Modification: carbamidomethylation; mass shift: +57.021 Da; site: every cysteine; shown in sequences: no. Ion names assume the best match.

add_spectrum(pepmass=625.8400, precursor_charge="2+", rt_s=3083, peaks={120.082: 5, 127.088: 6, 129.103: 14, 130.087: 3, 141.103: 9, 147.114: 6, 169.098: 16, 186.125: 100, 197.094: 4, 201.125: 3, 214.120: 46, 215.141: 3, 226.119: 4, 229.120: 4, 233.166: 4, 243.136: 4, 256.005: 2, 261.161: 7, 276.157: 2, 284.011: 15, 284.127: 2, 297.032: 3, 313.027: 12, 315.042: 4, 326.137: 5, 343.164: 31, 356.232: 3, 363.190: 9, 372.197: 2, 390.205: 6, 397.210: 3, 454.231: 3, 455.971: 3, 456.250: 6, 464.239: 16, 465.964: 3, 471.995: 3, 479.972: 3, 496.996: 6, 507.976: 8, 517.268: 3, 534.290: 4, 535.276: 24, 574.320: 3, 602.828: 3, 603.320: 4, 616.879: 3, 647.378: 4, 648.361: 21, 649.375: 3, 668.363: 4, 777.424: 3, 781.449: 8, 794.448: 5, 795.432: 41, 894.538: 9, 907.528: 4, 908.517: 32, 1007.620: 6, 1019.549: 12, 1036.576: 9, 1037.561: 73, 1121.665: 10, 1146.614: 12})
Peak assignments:
- 147.114: y1
- 276.157: y2
- 363.190: y3
- 464.239: y4
- 535.276: y5
- 648.361: y6
- 795.432: y7
- 908.517: y8
- 1037.561: y9
- 214.120: b2
- 343.164: b3
- 456.250: b4
- 603.320: b5
- 129.103: y1-H2O
- 130.087: y1-NH3
- 517.268: y5-H2O
- 777.424: y7-H2O
- 1019.549: y9-H2O
- 197.094: b2-NH3
- 326.137: b3-NH3
- 186.125: a2
- 201.125: int. VE-CO
- 215.141: int. EL-CO
- 229.120: int. VE
- 233.166: int. LF-CO
- 243.136: int. EL
- 261.161: int. LF
- 372.197: int. ELF-H2O
- 390.205: int. ELF
- 120.082: Imm-F
Putative peptide: NVELFIATSQ[Deamidated]K - very strong
Formula: C56H91N13O19; Calculated monoisotopic mass: 1249.6554 Da; Error: +8.0 ppm; Share of listed intensity explained: 72%; Cleavages seen: 9 of 10; From protein: Condensin-2 complex subunit H2 (NCAPH2, Q6IBW4); Protein's organism: Homo sapiens; Residues whose order the peaks leave open: N1-V2

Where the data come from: This sample is of Homo sapiens origin. Protease for the digest: trypsin. Fragmentation was done with HCD.